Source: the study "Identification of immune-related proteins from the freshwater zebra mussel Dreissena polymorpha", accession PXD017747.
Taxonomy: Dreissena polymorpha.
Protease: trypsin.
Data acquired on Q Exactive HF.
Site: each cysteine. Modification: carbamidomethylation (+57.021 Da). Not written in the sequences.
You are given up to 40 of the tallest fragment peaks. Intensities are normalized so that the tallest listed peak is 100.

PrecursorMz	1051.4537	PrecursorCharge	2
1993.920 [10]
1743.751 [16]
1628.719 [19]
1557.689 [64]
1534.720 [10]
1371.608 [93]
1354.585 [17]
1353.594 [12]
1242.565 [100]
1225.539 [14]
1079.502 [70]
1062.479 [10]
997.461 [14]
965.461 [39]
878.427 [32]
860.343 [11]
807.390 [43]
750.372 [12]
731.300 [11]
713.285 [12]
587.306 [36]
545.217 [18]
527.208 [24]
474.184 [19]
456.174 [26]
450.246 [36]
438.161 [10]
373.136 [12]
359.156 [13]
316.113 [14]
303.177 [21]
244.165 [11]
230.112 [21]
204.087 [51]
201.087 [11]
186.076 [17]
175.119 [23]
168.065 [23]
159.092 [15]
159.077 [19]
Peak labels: {"y_1": 175.119, "y_2": 303.177, "y_3": 450.246, "y_4": 587.306, "y_5": 750.372, "y_6": 807.390, "y_7": 878.427, "y_8": 965.461, "y_9": 1079.502, "y_10": 1242.565, "y_11": 1371.608, "y_12": 1557.689, "y_13": 1628.719, "y_14": 1743.751, "b_2": 159.077, "b_3": 230.112, "b_4": 359.156, "b_5": 474.184, "b_6": 545.217, "b_7": 731.300, "b_8": 860.343, "y_9-NH3": 1062.479, "y_10-NH3": 1225.539, "y_11-H2O": 1353.594, "y_11-NH3": 1354.585, "b_5-H2O": 456.174, "b_6-H2O": 527.208, "b_7-H2O": 713.285, "int. AE": 201.087, "int. AED": 316.113, "int. GAED": 373.136, "W immonium": 159.092}
Proposed peptides:
1) TGAEDAWEYNSAGYHFQR [confident, 99%]
Calculated monoisotopic mass: 2100.8926 Da | Bond coverage: 16 of 17 | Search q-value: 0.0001 | Order not fixed by the main ion series: T1-G2